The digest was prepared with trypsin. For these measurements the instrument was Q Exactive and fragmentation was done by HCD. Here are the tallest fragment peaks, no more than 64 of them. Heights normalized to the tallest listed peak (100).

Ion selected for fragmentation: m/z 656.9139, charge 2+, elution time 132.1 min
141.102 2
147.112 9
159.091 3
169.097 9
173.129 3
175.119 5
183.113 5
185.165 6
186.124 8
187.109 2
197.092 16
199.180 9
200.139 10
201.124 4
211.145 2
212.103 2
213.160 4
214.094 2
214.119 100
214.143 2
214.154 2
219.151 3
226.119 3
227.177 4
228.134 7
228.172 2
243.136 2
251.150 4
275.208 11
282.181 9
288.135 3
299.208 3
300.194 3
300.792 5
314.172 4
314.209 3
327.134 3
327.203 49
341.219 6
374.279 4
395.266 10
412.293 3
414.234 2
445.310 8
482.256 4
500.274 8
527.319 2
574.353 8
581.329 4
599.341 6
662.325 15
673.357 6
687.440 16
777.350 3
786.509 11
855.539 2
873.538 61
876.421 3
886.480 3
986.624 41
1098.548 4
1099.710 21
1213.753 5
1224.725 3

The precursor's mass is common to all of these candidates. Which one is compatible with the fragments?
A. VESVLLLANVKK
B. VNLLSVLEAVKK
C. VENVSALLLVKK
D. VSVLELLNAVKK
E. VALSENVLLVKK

B.

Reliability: 0.99
Fragment ions:
- 147.11: y1+
- 275.21: y2+
- 374.28: y3+
- 445.31: y4+
- 574.35: y5+
- 687.44: y6+
- 786.51: y7+
- 873.54: y8+
- 986.62: y9+
- 1099.71: y10+
- 1213.75: y11+
- 214.12: b2+
- 327.20: b3+
- 527.32: b5+
- 197.09: b2-NH3+
- 186.12: a2+
- 299.21: a3+
- 169.10: int. SV-H2O
- 173.13: int. LS-CO
- 183.11: int. LS-H2O
- 185.17: int. VL-CO
- 187.11: int. SV
- 199.18: int. LL-CO
- 200.14: int. NL-CO
- 201.12: int. LS
- 213.16: int. VL
- 227.18: int. LL
- 228.13: int. NL
- 228.17: int. VK
- 243.14: int. LE
- 282.18: int. LSV-H2O
- 300.19: int. LSV
- 314.17: int. LEA
- 314.21: int. LLS
- 341.22: int. NLL